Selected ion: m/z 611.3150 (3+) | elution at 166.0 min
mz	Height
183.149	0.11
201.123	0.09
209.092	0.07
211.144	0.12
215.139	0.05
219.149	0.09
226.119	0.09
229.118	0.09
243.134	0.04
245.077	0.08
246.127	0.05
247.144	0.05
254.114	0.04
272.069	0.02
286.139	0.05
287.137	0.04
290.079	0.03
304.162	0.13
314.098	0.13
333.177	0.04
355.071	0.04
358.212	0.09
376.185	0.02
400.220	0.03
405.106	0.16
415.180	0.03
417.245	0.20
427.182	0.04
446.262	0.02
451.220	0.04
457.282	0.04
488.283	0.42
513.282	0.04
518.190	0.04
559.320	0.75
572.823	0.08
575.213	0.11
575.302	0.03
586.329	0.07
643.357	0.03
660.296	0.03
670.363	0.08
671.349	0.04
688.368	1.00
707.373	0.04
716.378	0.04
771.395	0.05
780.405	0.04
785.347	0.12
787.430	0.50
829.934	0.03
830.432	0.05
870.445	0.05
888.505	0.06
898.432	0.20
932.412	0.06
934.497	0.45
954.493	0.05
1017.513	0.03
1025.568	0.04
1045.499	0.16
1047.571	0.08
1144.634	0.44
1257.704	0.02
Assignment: GIDQ[Deamidated]C[Carbamidomethyl]IPLFVEAALER
Assignment confidence: 0.99
Other possibilities: none
Modified residues: deamidation on Q4 and carbamidomethylation on C5; Elemental formula: C81H130N20O26S; Monoisotopic mass: 1830.9186 Da; Protein match: Importin-7 (IPO7, O95373); Residues the ladder does not order: G1-D3, E15-R16
Peak labels: 183.149 = int IP-CO | 201.123 = int ID-CO | 211.144 = int IP | 215.139 = int LE-CO | 219.149 = int FV-CO | 229.118 = int ID | 243.134 = int LE | 245.077 = int DQ[Deamidated] | 247.144 = int FV | 286.139 = b3 | 287.137 = y2-NH3 | 290.079 = int Q[Deamidated]C[Carbamidomethyl] | 304.162 = y2 | 358.212 = int PLF | 376.185 = int FVE | 400.220 = y3-NH3 | 405.106 = int DQ[Deamidated]C[Carbamidomethyl] | 415.180 = b4 | 417.245 = y3 | 457.282 = int PLFV | 488.283 = y4 | 518.190 = int IDQ[Deamidated]C[Carbamidomethyl] | 559.320 = y5 | 572.823 = y10²⁺ | 575.213 = b5 | 688.368 = y6 | 785.347 = b7 | 787.430 = y7 | 898.432 = b8 | 934.497 = y8 | 1017.513 = a9 | 1045.499 = b9 | 1047.571 = y9 | 1144.634 = y10 | 1257.704 = y11

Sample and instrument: The sample was obtained from Homo sapiens. Recorded for this sample: run type: fraction series; material: cell lysate tryptic digest; method: 2D SCX-RP UHPLC-MS/MS, long gradients; fraction: SCX 20 mM salt step. Proteolytic enzyme: trypsin. The experiment used HCD for fragmentation.